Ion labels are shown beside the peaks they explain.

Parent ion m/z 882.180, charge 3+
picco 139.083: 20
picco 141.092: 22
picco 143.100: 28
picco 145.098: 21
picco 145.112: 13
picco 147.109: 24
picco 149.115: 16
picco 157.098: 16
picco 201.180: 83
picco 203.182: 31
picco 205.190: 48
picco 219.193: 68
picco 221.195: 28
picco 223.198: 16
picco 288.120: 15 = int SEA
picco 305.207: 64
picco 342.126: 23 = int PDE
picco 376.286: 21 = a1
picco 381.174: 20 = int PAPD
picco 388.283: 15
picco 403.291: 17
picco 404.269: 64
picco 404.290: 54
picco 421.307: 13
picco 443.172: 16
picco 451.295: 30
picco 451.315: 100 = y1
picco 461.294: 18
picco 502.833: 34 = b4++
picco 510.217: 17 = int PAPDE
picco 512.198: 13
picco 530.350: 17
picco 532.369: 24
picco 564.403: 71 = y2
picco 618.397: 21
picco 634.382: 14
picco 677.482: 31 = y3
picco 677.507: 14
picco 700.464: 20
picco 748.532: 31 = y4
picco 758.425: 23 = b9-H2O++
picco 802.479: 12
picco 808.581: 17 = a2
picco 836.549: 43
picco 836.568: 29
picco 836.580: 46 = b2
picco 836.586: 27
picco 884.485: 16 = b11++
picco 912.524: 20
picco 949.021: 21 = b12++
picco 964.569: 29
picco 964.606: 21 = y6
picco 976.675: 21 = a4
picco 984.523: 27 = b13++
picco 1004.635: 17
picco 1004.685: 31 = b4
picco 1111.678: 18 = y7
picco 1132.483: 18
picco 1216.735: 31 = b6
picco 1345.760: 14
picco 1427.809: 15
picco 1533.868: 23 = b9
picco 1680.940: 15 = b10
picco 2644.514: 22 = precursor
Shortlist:
1) (+304.21)-VK(+304.21)PAPDETSFSEALLK(+304.21)	firm
Formula: C99[13C]21H198N27[15N]3O35; Calculated monoisotopic mass: 2643.5251 Da; Share of listed intensity explained: 39%; Bonds covered: 10 of 15; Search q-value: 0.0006; From protein: DZF domain-containing protein (ILF2, A0ABI7WRK6); Location: 44-59; Neutral mass: 2643.518 Da

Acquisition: This one is from Felis catus. The proteins underwent trypsin digestion. The data come from TripleTOF 5600.